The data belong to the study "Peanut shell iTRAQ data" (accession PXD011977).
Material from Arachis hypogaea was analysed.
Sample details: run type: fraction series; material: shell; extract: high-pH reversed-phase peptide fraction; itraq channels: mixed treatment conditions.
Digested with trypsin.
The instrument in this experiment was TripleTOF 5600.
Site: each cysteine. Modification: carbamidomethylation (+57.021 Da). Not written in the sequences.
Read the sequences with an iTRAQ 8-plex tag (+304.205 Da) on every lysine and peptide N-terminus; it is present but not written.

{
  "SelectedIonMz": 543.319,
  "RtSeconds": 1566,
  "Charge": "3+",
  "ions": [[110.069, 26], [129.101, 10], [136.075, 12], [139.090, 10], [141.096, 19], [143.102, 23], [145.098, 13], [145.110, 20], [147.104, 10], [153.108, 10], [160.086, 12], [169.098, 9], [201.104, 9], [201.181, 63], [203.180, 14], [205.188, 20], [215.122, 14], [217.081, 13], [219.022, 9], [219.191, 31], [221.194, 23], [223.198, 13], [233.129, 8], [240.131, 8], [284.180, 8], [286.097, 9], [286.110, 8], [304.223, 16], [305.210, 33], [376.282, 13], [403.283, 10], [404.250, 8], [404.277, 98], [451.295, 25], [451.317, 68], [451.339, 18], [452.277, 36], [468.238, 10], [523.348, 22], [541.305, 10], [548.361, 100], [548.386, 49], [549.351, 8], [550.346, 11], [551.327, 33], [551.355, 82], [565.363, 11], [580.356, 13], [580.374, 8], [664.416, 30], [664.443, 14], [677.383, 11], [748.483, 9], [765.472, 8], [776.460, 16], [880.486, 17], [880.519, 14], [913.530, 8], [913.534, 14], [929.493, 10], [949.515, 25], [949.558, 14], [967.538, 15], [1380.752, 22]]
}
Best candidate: VFITDSLPK
Confidence: 99%
Modifications: only the fixed ones
Elemental formula: C62[13C]14H126N16[15N]2O20
Bonds covered: 8 of 8
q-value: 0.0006
Order taken from the database: none
Peaks accounted for: 305.210: cleaved tag, 376.282: a1, 404.277: b1, 451.317: y1, 523.348: a2, 548.361: y2, 551.355: b2, 664.443: b3, 748.483: y4, 765.472: b4, 880.519: b5, 949.515: b6-H2O, 967.538: b6